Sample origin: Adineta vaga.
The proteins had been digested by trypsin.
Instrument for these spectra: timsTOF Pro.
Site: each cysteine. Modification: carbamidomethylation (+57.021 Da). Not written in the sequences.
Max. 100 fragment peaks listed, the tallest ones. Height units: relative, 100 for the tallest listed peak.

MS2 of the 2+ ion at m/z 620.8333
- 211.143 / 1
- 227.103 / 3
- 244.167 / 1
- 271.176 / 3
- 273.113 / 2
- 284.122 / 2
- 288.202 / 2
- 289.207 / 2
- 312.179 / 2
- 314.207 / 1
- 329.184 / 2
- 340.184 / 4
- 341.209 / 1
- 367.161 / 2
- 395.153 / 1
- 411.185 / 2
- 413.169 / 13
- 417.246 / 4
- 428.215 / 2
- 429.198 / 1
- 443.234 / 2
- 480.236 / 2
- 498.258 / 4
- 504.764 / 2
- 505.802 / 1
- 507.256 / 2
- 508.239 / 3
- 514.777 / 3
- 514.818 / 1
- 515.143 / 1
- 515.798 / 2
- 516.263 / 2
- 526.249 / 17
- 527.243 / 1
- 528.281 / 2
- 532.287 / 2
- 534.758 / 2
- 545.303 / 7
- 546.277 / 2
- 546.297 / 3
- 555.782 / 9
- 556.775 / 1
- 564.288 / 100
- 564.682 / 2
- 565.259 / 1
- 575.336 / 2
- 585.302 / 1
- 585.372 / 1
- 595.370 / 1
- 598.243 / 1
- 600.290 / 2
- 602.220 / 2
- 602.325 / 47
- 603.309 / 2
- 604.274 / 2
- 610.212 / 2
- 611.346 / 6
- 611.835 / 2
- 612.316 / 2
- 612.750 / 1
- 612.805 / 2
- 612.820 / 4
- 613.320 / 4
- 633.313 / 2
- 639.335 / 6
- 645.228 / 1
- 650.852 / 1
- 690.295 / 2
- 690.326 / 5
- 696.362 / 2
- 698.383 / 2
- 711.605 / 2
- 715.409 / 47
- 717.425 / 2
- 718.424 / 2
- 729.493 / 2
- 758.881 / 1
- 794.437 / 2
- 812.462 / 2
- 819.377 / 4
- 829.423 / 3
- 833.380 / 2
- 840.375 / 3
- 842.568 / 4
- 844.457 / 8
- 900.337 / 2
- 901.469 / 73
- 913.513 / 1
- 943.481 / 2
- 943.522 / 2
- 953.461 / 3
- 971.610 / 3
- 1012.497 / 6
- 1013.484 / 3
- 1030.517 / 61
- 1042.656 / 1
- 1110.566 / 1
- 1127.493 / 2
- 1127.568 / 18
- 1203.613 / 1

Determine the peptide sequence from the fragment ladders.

For precursor m/z 620.8333 and charge 2+: neutral mass 1239.652 Da.

Reading the y ions from the C-terminus, with water plus a proton (19.018) as the start:
y2 288.202: +269.184 = possibly L/I + R
y3 417.246: +129.044 = E
y4 545.303: +128.057 = Q
y5 602.325: +57.022 = G
y6 715.409: +113.084 = L/I
y7 844.457: +129.048 = E
y8 901.469: +57.012 = G
y9 1030.517: +129.048 = E
y10 1127.568: +97.051 = P
Delta (MH+ - last y): 113.09 = L/I

In the b series, reading runs from the N-terminus and begins at a proton (1.007):
b2 211.143: +210.136 = possibly L/I + P
b3 340.184: +129.041 = E
b? 526.249: +186.065 = possibly W, or A + D, or E + G
b? 639.335: +113.086 = L/I
b? 696.362: +57.027 = G
b? 953.461: +257.099 = possibly A + W, or C(+57.02) + P, or E + Q
Remaining mass between the last b ion and MH+ - H2O: 269.19 = possibly L/I + R

What the steps support is LPEGELGQE[gap 269.184]; they leave the rest open. L = Leu or Ile.

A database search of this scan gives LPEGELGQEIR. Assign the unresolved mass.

IR weighs 269.185, for the gap of 269.184.
Its calculated mass is 1239.646 Da, and the precursor gives 1239.652.

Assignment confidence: confident
Peaks accounted for: {"b2": 211.143, "int. PE": 227.103, "y2-NH3": 271.176, "int. PEG": 284.122, "y2": 288.202, "b3": 340.184, "int. PEGE": 413.169, "y3": 417.246, "int. ELGQ": 428.215, "int. EGEL": 429.198, "a5": 498.258, "b5-H2O": 508.239, "b5": 526.249, "y4-NH3": 528.281, "y4": 545.303, "y10²⁺": 564.288, "y5-NH3": 585.302, "y5": 602.325, "parent-NH3²⁺": 612.316, "b6": 639.335, "b7": 696.362, "y6-NH3": 698.383, "y6": 715.409, "y7": 844.457, "y8": 901.469, "b9": 953.461, "y9-H2O": 1012.497, "y9-NH3": 1013.484, "y9": 1030.517, "y10": 1127.568}